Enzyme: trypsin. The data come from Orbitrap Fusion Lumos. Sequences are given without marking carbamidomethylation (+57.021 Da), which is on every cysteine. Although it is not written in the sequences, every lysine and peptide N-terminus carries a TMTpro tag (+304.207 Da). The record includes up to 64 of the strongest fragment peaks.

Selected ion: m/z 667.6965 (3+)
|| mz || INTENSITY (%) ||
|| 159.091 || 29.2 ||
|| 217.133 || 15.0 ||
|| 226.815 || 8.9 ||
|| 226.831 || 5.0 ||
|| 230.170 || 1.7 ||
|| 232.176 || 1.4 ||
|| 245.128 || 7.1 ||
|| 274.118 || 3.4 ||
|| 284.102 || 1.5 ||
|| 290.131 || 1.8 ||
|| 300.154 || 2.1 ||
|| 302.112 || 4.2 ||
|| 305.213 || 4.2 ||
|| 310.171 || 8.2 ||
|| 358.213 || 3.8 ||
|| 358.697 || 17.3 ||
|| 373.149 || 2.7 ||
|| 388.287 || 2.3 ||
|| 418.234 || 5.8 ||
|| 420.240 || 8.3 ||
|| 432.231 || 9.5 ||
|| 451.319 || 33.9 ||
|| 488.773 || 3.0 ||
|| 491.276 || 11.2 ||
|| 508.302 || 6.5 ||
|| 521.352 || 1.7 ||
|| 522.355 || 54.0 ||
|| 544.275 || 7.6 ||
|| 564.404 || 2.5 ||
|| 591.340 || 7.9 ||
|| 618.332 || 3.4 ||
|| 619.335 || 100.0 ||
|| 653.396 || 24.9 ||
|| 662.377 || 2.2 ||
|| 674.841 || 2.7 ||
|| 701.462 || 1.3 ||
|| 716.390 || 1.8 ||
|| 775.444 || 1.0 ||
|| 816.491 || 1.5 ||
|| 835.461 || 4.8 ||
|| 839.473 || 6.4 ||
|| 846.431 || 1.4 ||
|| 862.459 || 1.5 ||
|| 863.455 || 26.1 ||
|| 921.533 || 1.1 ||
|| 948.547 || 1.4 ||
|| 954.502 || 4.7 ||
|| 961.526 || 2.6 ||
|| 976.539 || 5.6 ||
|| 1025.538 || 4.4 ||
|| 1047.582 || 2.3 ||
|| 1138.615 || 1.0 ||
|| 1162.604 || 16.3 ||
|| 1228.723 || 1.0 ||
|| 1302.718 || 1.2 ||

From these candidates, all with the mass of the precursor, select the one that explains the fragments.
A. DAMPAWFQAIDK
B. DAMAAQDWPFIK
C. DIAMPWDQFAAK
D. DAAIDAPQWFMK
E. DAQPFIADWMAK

Answer: E
Ion matches (b and y): 3 for A, 4 for B, 3 for C, 3 for D and 15 for E.

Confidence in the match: secure
Fragment assignments:
y(1) 451.319
y(2) 522.355
y(3) 653.396
y(4) 839.473
y(5) 954.502
y(6) 1025.538
y(7) 1138.615
b(1) 420.240
b(2) 491.276
b(3) 619.335
b(4) 716.390
b(5) 863.455
b(6) 976.539
b(7) 1047.582
b(8) 1162.604
b(5)-NH3 846.431
a(3) 591.340
a(5) 835.461
a(6) 948.547
PF-CO internal 217.133
PF internal 245.128
DW-CO internal 274.118
IAD internal 300.154
DW internal 302.112
PFI internal 358.213
ADW internal 373.149
PFIAD internal 544.275
imm W 159.091
cleaved tag 305.213